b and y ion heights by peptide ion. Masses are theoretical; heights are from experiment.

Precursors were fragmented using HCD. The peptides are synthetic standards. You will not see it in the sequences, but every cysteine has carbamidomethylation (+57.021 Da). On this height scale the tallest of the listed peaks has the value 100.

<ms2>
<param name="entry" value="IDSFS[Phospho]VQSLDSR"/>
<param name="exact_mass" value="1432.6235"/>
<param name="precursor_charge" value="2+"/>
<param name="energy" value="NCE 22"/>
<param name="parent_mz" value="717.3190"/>
<masses>175.119 229.118 262.151 316.150 377.178 490.262 559.748 577.294 603.264 660.777 705.353 804.421 857.344 971.419 1172.487 1205.520 1320.547</masses>
<heights>10 27 38 15 33 22 10 69 53 7 100 22 17 42 9 18 8</heights>
<annotation>"y1" "b2" "y2" "b3" "y3" "y4" "y9²⁺" "y5" "y10²⁺" "y11²⁺" "y6" "y7" "b7" "y8" "b10" "y10" "y11"</annotation>
</ms2>

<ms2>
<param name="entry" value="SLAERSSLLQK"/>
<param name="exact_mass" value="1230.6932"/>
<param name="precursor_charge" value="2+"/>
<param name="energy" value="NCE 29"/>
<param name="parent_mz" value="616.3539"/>
<masses>147.113 201.123 272.160 275.171 366.188 388.255 416.256 422.730 479.272 501.340 516.296 543.301 557.304 572.838 588.372 644.336 675.404 731.368 831.505 844.452 957.536 960.547 1031.584 1085.595</masses>
<heights>32 14 3 22 2 11 3 3 3 2 8 2 5 4 2 4 3 11 4 59 100 4 15 47</heights>
<annotation>"y1" "b2" "b3" "y2" "b7²⁺" "y3" "y7²⁺" "b8²⁺" "b9²⁺" "y4" "y9²⁺" "b10²⁺" "b5" "y10²⁺" "y5" "b6" "y6" "b7" "y7" "b8" "b9" "y8" "y9" "b10"</annotation>
</ms2>

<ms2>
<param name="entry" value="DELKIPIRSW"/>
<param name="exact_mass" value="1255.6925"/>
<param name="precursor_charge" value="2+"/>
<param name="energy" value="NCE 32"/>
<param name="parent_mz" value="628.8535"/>
<masses>245.077 329.687 358.161 448.230 450.277 483.293 486.256 506.819 561.314 571.340 599.340 658.367 771.451 899.546 1012.630</masses>
<heights>31 2 10 2 4 1 4 3 2 3 15 100 36 14 3</heights>
<annotation>"b2" "y5²⁺" "b3" "y3" "y7²⁺" "b8²⁺" "b4" "y8²⁺" "y4" "y9²⁺" "b5" "y5" "y6" "y7" "y8"</annotation>
</ms2>